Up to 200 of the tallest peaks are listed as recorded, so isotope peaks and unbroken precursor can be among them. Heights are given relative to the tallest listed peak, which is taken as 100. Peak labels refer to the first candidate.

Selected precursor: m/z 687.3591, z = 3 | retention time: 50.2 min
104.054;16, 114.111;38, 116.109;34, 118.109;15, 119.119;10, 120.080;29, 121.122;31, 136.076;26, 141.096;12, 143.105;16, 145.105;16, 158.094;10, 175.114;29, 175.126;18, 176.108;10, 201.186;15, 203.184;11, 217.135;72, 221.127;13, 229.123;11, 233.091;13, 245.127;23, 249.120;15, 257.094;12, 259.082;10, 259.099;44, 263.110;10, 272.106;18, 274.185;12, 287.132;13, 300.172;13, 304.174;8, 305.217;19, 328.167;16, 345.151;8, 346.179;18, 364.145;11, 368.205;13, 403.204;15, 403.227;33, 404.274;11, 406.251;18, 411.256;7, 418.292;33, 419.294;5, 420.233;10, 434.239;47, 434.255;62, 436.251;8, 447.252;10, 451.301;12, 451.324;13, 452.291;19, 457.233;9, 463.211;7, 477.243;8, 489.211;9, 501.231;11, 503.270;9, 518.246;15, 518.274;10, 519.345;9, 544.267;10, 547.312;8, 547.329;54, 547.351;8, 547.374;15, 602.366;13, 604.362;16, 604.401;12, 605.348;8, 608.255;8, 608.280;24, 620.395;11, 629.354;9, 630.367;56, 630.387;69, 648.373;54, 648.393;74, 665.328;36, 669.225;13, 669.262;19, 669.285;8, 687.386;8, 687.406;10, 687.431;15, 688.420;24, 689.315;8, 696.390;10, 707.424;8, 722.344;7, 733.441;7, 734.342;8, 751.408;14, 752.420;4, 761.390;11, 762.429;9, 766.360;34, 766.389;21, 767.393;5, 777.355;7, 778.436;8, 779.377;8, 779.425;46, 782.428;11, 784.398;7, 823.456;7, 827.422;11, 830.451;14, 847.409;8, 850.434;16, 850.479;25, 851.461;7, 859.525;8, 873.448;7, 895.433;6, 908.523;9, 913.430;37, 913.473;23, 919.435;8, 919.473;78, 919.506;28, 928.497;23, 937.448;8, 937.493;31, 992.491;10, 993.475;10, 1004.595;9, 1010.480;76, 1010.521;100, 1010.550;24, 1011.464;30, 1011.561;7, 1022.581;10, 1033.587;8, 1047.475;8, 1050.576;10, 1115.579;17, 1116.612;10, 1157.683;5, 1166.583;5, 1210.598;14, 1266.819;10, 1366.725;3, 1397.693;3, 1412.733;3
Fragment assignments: 104.05 [M immonium], 114.11 [reporter], 116.11 [reporter], 118.11 [reporter], 119.12 [reporter], 121.12 [reporter], 158.09 [y1-17], 287.13 [y2-17], 328.17 [int. LTM-18], 346.18 [int. LTM], 403.23 [y3], 406.25 [a1], 434.26 [b1], 501.23 [y4-17], 518.25 [y4], 519.35 [a2], 547.33 [b2], 620.40 [a3], 630.37 [b3-18], 648.39 [b3], 665.33 [y5], 766.36 [y6], 779.43 [b4], 850.48 [b5], 895.43 [y7-18], 913.43 [y7], 919.47 [b6-18], 937.49 [b6], 992.49 [y8-18], 993.48 [y8-17], 1010.48 [y8], 1022.58 [a7], 1050.58 [b7], 1210.60 [y10]
Likeliest peptide: (+304.21)-ELTMASLPFTFDVER
Reliability: near certain, 99%
Molecular formula: C86[13C]7H146N21[15N]O28S
Error: -2.3 ppm
Backbone bonds with an ion: 12 of 14
From protein: 5'-3' exoribonuclease (XRN2, A0ABI7VXA7)
Observed mass: 2059.055 Da
Stretches of unproven order: V13-R15

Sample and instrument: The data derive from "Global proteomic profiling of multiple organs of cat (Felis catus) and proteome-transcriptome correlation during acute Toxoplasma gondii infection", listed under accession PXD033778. The sample was prepared from Felis catus. Sample conditions: time: 7 days post-infection. Protease: trypsin. The instrument was TripleTOF 5600.